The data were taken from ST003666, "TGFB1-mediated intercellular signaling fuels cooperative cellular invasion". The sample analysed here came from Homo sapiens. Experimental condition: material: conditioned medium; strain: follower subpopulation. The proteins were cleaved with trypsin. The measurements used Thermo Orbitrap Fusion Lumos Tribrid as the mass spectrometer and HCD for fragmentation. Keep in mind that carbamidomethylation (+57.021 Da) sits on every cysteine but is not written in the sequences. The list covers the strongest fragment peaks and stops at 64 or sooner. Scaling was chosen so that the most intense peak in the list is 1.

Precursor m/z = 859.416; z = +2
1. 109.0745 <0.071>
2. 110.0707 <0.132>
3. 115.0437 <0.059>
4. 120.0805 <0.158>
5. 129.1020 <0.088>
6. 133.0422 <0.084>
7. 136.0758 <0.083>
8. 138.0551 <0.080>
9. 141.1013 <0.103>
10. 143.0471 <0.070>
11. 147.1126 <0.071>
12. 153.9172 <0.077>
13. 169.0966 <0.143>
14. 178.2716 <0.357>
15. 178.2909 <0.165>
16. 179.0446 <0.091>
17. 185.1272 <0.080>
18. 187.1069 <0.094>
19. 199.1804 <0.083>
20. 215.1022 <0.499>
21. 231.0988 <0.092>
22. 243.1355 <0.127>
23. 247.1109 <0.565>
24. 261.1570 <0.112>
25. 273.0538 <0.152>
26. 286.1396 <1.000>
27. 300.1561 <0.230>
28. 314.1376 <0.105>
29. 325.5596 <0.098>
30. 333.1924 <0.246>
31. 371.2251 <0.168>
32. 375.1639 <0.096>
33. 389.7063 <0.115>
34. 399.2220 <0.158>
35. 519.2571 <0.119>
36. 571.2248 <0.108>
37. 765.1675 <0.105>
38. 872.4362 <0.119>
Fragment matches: 147.1126 y1+; 333.1924 y2+; 519.2571 y4+; 215.1022 b2+; 286.1396 b3+; 399.2220 b4+; 129.1020 y1-H2O+; 187.1069 a2+; 300.1561 int(DAL)
Top candidate: VDALIELSDENADWK (90%)
Formula: C75H116N18O28
Share of listed intensity explained: 40%
Bond coverage: 6 of 14
Measured neutral mass: 1716.817 Da
Specificity: one end was not made by the enzyme
Residues the ladder does not order: V1-D2, I5-N11, A12-D13